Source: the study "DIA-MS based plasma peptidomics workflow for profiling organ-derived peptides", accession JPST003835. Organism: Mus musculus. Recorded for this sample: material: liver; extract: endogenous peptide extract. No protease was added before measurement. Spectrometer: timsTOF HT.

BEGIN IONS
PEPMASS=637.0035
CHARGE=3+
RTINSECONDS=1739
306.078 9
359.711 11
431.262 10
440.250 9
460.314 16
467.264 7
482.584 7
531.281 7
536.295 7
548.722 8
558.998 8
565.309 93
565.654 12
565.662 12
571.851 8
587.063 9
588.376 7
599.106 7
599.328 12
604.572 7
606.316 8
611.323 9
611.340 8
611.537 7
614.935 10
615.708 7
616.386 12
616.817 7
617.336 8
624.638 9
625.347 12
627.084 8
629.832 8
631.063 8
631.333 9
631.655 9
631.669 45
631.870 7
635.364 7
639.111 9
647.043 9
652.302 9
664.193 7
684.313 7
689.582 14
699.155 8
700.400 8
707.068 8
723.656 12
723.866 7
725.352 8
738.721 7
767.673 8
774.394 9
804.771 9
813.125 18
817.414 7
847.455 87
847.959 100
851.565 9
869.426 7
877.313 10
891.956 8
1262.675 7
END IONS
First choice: NTPGHRAVVEEMQSLLK (confidence 90%)
Modified residues: none
Elemental formula: C81H137N25O26S
Mass error: -0.0 ppm
Intensity explained: 38%
Bond coverage: 4 of 16
From protein: Transducin beta-like protein 2 (Tbl2, Q9R099)
Species: Mus musculus
Measured neutral mass: 1907.989 Da
Order not shown by the fragments: N1-T2, P3-E10, E11-M12, S14-K17
Assignments: {"460.314": "y4", "588.376": "y5 +Q", "847.455": "y15^2", "565.309": "y15^3", "531.281": "b10^2", "725.352": "b13^2 +EMQ", "631.333": "parent-17^3", "847.959": "y15^2 13C"}